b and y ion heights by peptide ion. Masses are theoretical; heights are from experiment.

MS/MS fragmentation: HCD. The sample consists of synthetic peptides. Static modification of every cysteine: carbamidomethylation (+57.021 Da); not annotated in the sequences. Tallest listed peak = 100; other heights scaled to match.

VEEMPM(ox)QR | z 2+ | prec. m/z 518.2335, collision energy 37
<peaks>
175.12:12 = y1
229.12:100 = b2
274.14:35 = y4 2+
303.18:8 = y2
339.66:3 = y5 2+
358.16:37 = b3
450.21:6 = y3
547.27:91 = y4
678.31:33 = y5
807.35:51 = y6
936.39:15 = y7
</peaks>

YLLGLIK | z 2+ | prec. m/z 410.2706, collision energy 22
<peaks>
147.11:4 = y1
260.20:4 = y2
277.15:29 = b2
390.24:1 = b3
430.30:15 = y4
447.26:1 = b4
543.39:100 = y5
560.34:2 = b5
656.47:24 = y6
</peaks>

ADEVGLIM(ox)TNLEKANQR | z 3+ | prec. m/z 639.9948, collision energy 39
<peaks>
175.12:18 = y1
187.07:100 = b2
303.18:8 = y2
316.11:56 = b3
415.18:2 = b4
417.22:18 = y3
429.74:3 = y7 2+
472.20:1 = b5
486.76:8 = y8 2+
488.26:47 = y4
537.29:14 = y9 2+
585.29:1 = b6
610.81:16 = y10 2+
616.35:43 = y5
667.35:8 = y11 2+
723.89:2 = y12 2+
745.40:44 = y6
752.40:6 = y13 2+
858.48:28 = y7
972.52:31 = y8
1073.57:44 = y9
1220.61:9 = y10
</peaks>

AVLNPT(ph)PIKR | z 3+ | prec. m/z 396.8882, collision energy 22
<peaks>
171.11:29 = b2
175.12:3 = y1
257.18:3 = y4 2+
284.20:3 = b3
303.21:1 = y2
396.21:100 = y6 2+
453.23:29 = y7 2+
509.78:70 = y8 2+
513.35:10 = y4
559.31:6 = y9 2+
694.36:4 = y5
791.42:19 = y6
905.46:1 = y7
</peaks>

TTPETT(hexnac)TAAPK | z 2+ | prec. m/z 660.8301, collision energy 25
<peaks>
203.10:25 = b2
244.17:3 = y2
315.20:1 = y3
487.29:1 = y5
559.78:100 = y9 2+
610.31:1 = y10 2+
791.41:1 = y6
892.46:4 = y7
1021.50:2 = y8
1118.56:94 = y9
</peaks>

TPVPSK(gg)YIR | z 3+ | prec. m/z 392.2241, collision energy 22
<peaks>
175.12:11 = y1
199.11:16 = b2
226.14:2 = y3 2+
288.20:18 = y2
298.18:20 = b3
347.21:3 = y4 2+
362.70:4 = b6 2+
390.72:3 = y5 2+
395.23:1 = b4
439.25:100 = y6 2+
444.23:3 = b7 2+
451.27:51 = y3
482.26:3 = b5
488.78:22 = y7 2+
537.31:16 = y8 2+
693.40:2 = y4
724.40:1 = b6
780.44:6 = y5
877.49:14 = y6
887.46:1 = b7
</peaks>

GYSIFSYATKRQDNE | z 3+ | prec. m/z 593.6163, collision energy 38
<peaks>
148.06:33 = y1
221.09:82 = b2
262.10:9 = y2
308.12:40 = b3
395.20:6 = y6 2+
445.72:13 = y7 2+
481.24:23 = y8 2+
562.77:40 = y9 2+
606.29:72 = y10 2+
661.29:39 = y5
679.82:94 = y11 2+
736.36:14 = y12 2+
779.88:25 = y13 2+
789.38:37 = y6
890.43:75 = y7
961.47:100 = y8
1124.53:50 = y9
1211.57:75 = y10
1358.63:36 = y11
</peaks>

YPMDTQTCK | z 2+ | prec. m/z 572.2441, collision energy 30
<peaks>
147.11:3 = y1
261.12:9 = b2
307.14:6 = y2
392.16:1 = b3
408.19:7 = y3
442.19:1 = y7 2+
490.71:100 = y8 2+
507.19:2 = b4
536.25:3 = y4
637.30:13 = y5
752.32:29 = y6
883.36:45 = y7
980.42:21 = y8
</peaks>

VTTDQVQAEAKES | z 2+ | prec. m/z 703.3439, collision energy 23
<peaks>
201.12:44 = b2
235.09:26 = y2
363.19:58 = y3
417.20:20 = b4
434.22:34 = y4
545.26:23 = b5
563.27:38 = y5
603.29:82 = y11 2+
634.30:45 = y6
644.33:40 = b6
650.82:100 = b12 2+
653.81:33 = y12 2+
762.36:56 = y7
772.38:26 = b7
843.42:19 = b8
861.43:33 = y8
972.46:34 = b9
989.49:16 = y9
1043.50:40 = b10
1104.52:25 = y10
1205.56:64 = y11
</peaks>

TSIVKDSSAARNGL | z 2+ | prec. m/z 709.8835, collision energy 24
<peaks>
189.09:6 = b2
302.17:59 = b3
303.17:7 = y3
401.24:49 = b4
459.27:14 = y4
509.77:39 = y10 2+
530.30:19 = y5
558.80:17 = b11 2+
559.30:59 = y11 2+
601.34:14 = y6
615.84:60 = y12 2+
644.36:43 = b6
659.36:9 = y13 2+
688.37:30 = y7
731.39:7 = b7
775.41:50 = y8
890.43:100 = y9
960.50:9 = b10
1018.53:69 = y10
1116.60:7 = b11
1117.60:26 = y11
</peaks>

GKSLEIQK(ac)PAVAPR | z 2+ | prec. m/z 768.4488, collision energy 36
<peaks>
175.12:22 = y1
186.12:30 = b2
272.17:15 = y2
273.16:15 = b3
343.21:17 = y3
386.24:5 = b4
442.28:4 = y4
513.31:6 = y5
515.28:4 = b5
610.37:100 = y6
780.47:49 = y7
908.53:77 = y8
1021.62:69 = y9
1150.66:66 = y10
1263.74:21 = y11
1264.73:8 = b12
1350.77:44 = y12
</peaks>

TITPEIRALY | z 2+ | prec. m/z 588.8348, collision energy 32
<peaks>
182.08:10 = y1
215.14:45 = b2
295.17:1 = y2
316.19:12 = b3
431.25:42 = y7 2+
481.77:14 = y8 2+
522.30:4 = y4
635.39:22 = y5
764.43:17 = y6
861.48:100 = y7
962.53:62 = y8
</peaks>

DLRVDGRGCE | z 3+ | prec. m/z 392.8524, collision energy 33
<peaks>
148.06:100 = y1
193.11:9 = b3 2+
229.12:12 = b2
308.09:57 = y2
385.22:62 = b3
406.72:31 = b7 2+
435.23:38 = b8 2+
474.72:88 = y8 2+
484.29:18 = b4
515.25:43 = b9 2+
531.26:14 = y9 2+
578.24:35 = y5
599.31:25 = b5
693.26:22 = y6
</peaks>